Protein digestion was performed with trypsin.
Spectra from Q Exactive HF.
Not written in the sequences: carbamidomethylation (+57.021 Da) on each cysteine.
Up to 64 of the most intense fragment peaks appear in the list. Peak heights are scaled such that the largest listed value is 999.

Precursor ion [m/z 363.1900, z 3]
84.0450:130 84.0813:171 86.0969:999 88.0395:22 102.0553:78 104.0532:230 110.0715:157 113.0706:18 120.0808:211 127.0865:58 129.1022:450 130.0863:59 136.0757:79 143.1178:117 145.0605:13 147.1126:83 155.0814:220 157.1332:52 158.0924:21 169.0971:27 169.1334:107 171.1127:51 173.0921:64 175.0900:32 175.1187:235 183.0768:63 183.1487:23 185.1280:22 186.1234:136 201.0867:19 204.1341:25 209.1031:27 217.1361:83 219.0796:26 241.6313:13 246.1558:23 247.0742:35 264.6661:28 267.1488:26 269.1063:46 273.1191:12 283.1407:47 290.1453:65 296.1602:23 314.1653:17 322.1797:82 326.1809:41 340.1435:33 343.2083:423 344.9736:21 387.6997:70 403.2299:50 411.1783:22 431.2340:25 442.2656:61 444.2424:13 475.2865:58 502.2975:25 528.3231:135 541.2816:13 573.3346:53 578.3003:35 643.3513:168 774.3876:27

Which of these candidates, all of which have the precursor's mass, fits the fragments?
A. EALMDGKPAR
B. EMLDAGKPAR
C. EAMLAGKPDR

EALMDGKPAR, candidate A.

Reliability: very strong, 99%
Matched peaks: 175.1187 -> y(1)+, 246.1558 -> y(2)+, 343.2083 -> y(3)+, 528.3231 -> y(5)+, 264.6661 -> y(5)++, 643.3513 -> y(6)+, 322.1797 -> y(6)++, 774.3876 -> y(7)+, 387.6997 -> y(7)++, 444.2424 -> y(8)++, 201.0867 -> b(2)+, 158.0924 -> y(1)-NH3+, 326.1809 -> y(3)-NH3+, 183.0768 -> b(2)-H2O+, 296.1602 -> b(3)-H2O+, 102.0553 -> a(1)+, 173.0921 -> a(2)+, 157.1332 -> int(AL-CO), 169.0971 -> int(PA), 185.1280 -> int(AL), 186.1234 -> int(GK), 219.0796 -> int(MD-CO), 247.0742 -> int(MD), 84.0450 -> Imm-E-H2O, 84.0813 -> Imm-K-NH3, 86.0969 -> Imm-L/I, 88.0395 -> Imm-D, 104.0532 -> Imm-M